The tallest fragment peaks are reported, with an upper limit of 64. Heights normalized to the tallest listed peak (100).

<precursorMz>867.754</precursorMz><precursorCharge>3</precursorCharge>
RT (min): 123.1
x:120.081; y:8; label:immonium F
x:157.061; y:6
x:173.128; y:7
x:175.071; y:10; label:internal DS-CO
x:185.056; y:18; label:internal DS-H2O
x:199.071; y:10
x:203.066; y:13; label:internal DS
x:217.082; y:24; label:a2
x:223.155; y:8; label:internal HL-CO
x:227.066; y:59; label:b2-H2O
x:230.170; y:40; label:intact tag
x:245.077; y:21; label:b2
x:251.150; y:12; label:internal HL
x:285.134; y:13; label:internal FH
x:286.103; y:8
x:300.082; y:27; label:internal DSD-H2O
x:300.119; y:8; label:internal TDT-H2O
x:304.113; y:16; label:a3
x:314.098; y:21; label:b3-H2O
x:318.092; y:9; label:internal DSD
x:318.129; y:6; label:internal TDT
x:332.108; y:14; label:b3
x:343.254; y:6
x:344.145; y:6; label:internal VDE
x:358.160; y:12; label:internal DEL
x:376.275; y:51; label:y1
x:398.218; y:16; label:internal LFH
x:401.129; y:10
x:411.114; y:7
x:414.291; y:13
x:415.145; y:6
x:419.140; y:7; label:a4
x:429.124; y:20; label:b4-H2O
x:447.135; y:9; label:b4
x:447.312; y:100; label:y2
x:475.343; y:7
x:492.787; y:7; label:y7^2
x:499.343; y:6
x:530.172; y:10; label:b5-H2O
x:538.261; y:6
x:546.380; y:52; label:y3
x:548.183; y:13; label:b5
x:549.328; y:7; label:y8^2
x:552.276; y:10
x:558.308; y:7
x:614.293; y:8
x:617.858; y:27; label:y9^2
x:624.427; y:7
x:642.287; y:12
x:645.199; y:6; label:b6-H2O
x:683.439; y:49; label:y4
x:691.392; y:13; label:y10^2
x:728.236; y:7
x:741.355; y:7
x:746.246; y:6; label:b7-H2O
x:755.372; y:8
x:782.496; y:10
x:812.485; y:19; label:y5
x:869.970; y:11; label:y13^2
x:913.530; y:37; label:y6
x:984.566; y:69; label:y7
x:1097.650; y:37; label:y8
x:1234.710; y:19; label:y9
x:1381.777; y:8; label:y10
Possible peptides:
#1 (+42.01)-SDSDTDTVDELFHLATEHVAK(+229.16) - 0.99
Intensity explained: 85%; Bonds covered: 15 of 20; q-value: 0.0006; Organism: Drosophila melanogaster; Order taken from the database: S1-D2, D6-V8, D9-L11

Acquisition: Origin (species): Drosophila melanogaster. Experimental condition: run type: fraction series; strain: w1118; material: thorax (skeletal muscle), male; mixed conditions: age 1 week and 8 weeks; fraction: 7. Digestion protease: trypsin. Instrument used: Orbitrap Fusion. Fragmentation used: HCD.